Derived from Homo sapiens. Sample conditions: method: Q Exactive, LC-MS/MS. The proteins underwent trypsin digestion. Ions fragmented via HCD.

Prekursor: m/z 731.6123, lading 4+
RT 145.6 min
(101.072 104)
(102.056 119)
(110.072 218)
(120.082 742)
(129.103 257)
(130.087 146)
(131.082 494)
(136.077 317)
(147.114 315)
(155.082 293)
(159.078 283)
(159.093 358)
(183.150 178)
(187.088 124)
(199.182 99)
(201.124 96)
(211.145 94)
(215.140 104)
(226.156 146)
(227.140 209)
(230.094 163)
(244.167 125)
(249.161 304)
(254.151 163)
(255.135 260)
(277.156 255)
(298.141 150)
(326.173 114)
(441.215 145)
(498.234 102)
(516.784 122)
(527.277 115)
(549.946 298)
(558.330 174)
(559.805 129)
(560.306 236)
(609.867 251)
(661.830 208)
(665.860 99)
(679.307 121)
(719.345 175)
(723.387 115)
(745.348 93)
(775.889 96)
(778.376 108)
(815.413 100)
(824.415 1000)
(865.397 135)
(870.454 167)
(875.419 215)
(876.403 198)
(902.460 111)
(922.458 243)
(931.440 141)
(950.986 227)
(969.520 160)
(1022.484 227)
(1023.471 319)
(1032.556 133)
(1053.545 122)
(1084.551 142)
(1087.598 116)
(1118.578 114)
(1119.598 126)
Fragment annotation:
  101.07 imm. Q
  102.06 imm. E
  110.07 imm. H
  120.08 imm. F
  129.10 y1-H2O
  130.09 y1-NH3
  131.08 a2
  136.08 imm. Y
  147.11 y1
  155.08 int(PG)
  159.08 b2
  183.15 int(PL-CO)
  211.15 int(PL)
  254.15 int(PGV)
  326.17 int(PLD)
  549.95 y13³⁺
  661.83 y10²⁺
  679.31 int(PLDTHD)
  719.35 y11²⁺
  723.39 y5
  745.35 b7
  775.89 y12²⁺
  815.41 y13-H2O²⁺
  824.42 y13²⁺
  870.45 y6
  876.40 b8
  902.46 y15²⁺
  922.46 y23³⁺
  950.99 y16²⁺
  969.52 y7
  1023.47 b9
  1084.55 y8
Putative IDs:
#1 SASEVDRMFPGVPLDTHDVFQYREK (confident, 99%)
Intensity explained: 59%
Cleavages seen: 14 of 24
Organism: Homo sapiens